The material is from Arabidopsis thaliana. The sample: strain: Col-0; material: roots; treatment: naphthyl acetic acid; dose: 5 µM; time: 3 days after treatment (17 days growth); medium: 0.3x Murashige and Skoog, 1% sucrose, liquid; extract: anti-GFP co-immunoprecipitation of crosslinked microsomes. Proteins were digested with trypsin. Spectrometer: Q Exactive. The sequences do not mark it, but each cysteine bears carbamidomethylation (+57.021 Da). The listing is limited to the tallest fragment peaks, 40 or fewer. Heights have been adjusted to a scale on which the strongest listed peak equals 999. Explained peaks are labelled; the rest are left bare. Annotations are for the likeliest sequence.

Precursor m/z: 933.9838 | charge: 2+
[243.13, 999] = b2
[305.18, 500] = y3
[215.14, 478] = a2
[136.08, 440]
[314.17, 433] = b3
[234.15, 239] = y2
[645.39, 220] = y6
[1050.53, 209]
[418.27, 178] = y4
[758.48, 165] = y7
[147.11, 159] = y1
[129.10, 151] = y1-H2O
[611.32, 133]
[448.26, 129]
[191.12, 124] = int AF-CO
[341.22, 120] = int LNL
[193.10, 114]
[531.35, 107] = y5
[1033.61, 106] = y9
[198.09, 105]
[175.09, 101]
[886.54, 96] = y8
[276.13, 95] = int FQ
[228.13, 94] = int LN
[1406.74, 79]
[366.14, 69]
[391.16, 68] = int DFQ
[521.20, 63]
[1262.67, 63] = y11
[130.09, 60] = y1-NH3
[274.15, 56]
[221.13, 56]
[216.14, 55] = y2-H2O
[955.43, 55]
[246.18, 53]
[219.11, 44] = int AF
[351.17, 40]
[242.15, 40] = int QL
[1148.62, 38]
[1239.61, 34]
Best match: IEAFGSNDFQLNLIASK (confident, 99%)
Modifications: none
Chemical formula: C84H131N21O27
Theoretical neutral mass: 1865.9523 Da
Precursor mass error: +0.4 ppm
Explained intensity: 72%
Backbone bonds with an ion: 12 of 16
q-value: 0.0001
Order not shown by the fragments: I1-E2, F4-S6, N7-D8